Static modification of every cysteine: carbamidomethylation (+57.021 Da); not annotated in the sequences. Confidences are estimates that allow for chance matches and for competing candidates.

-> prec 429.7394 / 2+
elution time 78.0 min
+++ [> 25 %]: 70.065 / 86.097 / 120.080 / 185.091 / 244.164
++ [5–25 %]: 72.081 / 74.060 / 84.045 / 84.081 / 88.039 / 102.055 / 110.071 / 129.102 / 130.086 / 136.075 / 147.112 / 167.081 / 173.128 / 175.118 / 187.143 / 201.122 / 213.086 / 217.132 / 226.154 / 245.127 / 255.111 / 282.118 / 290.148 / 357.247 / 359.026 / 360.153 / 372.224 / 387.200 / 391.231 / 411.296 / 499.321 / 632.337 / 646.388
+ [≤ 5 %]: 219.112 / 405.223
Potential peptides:
1) DPFAALPK (confident, 99%)
Modified residues: none; Chemical formula: C41H63N9O11; Precursor mass error: -0.5 ppm; Share of listed intensity explained: 78%; Bond coverage: 6 of 7; Protein's organism: Sparus aurata; Measured neutral mass: 857.464 Da
Assignments: 70.065: imm P, 84.081: imm K-NH3, 86.097: imm L/I, 88.039: a1, 120.080: imm F, 129.102: y1-H2O, 130.086: y1-NH3, 147.112: y1, 185.091: a2, 213.086: b2, 217.132: int(PF-CO), 219.112: int(FA), 226.154: y2-H2O, 244.164: y2, 245.127: int(PF), 290.148: int(FAA), 357.247: y3, 360.153: b3, 372.224: y7^2, 387.200: int(PFAA), 499.321: y5, 646.388: y6

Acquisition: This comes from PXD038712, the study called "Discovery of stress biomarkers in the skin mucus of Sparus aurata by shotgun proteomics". The sample was obtained from Sparus aurata. Sample conditions: material: skin mucus; treatment: hypoxia. Proteolytic enzyme: trypsin. MS instrument: Q Exactive.